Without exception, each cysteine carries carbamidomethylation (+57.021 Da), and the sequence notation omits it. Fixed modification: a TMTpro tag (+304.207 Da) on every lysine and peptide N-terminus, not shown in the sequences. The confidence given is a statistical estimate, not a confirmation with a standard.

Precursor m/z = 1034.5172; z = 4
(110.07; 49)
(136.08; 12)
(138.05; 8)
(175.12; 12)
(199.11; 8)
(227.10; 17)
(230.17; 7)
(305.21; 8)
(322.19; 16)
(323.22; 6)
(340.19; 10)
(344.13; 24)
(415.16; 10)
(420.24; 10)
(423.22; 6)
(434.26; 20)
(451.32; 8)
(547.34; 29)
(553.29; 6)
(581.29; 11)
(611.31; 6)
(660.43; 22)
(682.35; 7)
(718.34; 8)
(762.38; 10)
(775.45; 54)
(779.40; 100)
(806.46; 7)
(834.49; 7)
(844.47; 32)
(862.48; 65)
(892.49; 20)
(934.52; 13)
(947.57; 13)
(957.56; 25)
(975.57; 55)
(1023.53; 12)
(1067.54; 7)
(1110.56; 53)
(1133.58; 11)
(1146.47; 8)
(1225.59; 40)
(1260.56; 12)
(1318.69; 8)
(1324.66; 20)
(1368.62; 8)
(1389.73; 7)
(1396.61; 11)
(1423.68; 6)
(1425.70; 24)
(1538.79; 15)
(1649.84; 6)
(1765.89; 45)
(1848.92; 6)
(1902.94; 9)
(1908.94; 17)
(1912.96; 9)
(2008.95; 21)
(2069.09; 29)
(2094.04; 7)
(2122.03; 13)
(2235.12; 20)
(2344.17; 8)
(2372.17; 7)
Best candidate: ELLDSLPMDAYTHGCILHPELTVDSMIPAYATTR
Estimated confidence: 0.99
Close rivals: -
Calculated monoisotopic mass: 4134.0437 Da
Cleavages seen: 19 of 33
Peak labels:
(110.07; 49) = immonium H
(136.08; 12) = immonium Y
(138.05; 8) = none
(175.12; 12) = y1
(199.11; 8) = internal-PE-CO
(227.10; 17) = internal-PE
(230.17; 7) = none
(305.21; 8) = intact tag
(322.19; 16) = none
(323.22; 6) = none
(340.19; 10) = internal-PEL
(344.13; 24) = internal-PMD
(415.16; 10) = internal-PMDA
(420.24; 10) = none
(423.22; 6) = none
(434.26; 20) = b1
(451.32; 8) = none
(547.34; 29) = b2
(553.29; 6) = none
(581.29; 11) = none
(611.31; 6) = y5
(660.43; 22) = b3
(682.35; 7) = y6
(718.34; 8) = none
(762.38; 10) = y7-NH3
(775.45; 54) = b4
(779.40; 100) = y7
(806.46; 7) = none
(834.49; 7) = a5
(844.47; 32) = b5-H2O
(862.48; 65) = b5
(892.49; 20) = y8
(934.52; 13) = none
(947.57; 13) = a6
(957.56; 25) = b6-H2O
(975.57; 55) = b6
(1023.53; 12) = y9
(1067.54; 7) = none
(1110.56; 53) = y10
(1133.58; 11) = none
(1146.47; 8) = none
(1225.59; 40) = y11
(1260.56; 12) = none
(1318.69; 8) = b9
(1324.66; 20) = y12
(1368.62; 8) = none
(1389.73; 7) = b10
(1396.61; 11) = none
(1423.68; 6) = none
(1425.70; 24) = y13
(1538.79; 15) = y14
(1649.84; 6) = none
(1765.89; 45) = none
(1848.92; 6) = none
(1902.94; 9) = none
(1908.94; 17) = none
(1912.96; 9) = none
(2008.95; 21) = none
(2069.09; 29) = none
(2094.04; 7) = none
(2122.03; 13) = none
(2235.12; 20) = none
(2344.17; 8) = none
(2372.17; 7) = none

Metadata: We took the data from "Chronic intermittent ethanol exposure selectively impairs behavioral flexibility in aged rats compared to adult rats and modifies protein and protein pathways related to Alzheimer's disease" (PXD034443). Organism: Rattus norvegicus. The digestion used trypsin. Spectra from Q Exactive HF.